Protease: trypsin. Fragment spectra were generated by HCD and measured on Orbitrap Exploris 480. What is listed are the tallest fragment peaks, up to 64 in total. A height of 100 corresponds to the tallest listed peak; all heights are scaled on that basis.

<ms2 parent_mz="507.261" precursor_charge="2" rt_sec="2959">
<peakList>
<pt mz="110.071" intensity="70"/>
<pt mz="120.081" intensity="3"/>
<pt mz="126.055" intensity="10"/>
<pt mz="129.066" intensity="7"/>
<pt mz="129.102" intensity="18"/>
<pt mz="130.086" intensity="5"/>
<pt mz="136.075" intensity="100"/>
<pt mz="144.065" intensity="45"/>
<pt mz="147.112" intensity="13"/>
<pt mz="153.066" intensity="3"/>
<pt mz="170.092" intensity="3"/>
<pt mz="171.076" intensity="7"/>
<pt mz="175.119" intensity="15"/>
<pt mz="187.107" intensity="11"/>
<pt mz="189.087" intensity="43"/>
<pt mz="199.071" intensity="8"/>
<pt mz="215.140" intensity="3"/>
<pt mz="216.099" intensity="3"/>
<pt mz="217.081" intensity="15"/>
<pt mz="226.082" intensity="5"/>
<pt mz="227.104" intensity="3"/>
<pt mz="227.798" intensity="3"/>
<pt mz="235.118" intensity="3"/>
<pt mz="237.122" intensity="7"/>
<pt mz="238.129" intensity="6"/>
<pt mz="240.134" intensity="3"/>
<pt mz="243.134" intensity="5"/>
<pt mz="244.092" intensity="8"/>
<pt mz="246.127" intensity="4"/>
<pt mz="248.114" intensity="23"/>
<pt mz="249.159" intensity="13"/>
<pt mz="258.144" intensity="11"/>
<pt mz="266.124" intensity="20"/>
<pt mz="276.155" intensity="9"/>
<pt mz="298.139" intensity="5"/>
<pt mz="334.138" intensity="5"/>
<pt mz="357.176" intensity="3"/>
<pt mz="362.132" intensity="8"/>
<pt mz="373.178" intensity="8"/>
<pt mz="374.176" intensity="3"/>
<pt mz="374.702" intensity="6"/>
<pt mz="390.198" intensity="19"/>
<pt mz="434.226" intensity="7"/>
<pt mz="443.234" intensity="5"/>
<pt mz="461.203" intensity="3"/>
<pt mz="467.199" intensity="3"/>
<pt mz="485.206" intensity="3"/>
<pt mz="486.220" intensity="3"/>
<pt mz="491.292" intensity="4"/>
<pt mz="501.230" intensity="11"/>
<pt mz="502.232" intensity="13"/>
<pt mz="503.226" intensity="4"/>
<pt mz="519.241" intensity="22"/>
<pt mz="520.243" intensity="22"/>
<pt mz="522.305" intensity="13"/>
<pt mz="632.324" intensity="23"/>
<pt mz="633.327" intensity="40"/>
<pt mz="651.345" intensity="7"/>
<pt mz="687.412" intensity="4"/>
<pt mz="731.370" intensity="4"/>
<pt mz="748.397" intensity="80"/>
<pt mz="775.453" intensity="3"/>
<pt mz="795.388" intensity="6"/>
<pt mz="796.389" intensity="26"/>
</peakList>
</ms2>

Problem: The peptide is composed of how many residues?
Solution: It contains 9 residues.

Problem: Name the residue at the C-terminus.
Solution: Arginine, i.e. R.

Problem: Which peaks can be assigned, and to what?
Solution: y1 = 175.119; y4 = 522.305; y5 = 651.345; y6 = 748.397; y6^2 = 374.702; y7^2 = 443.234; b2 = 129.066; b3 = 266.124; y6-NH3 = 731.370; y7-H2O^2 = 434.226; b3-H2O = 248.114; a3 = 238.129; int. PE = 227.104; int. HP = 235.118; int. PEA = 298.139; int. PEAY = 461.203; imm. H = 110.071; imm. Y = 136.075

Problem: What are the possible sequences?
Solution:
#1 GAHPEAYLR, almost certain, 99%
Likely co-fragmented peptide: DTYLENEK, charge 2, m/z 506.23; its peaks: y1 = 147.112; b2 = 217.081; y2 = 276.155; y3 = 390.198; y4 = 519.241; y5 = 632.324; y6 = 795.388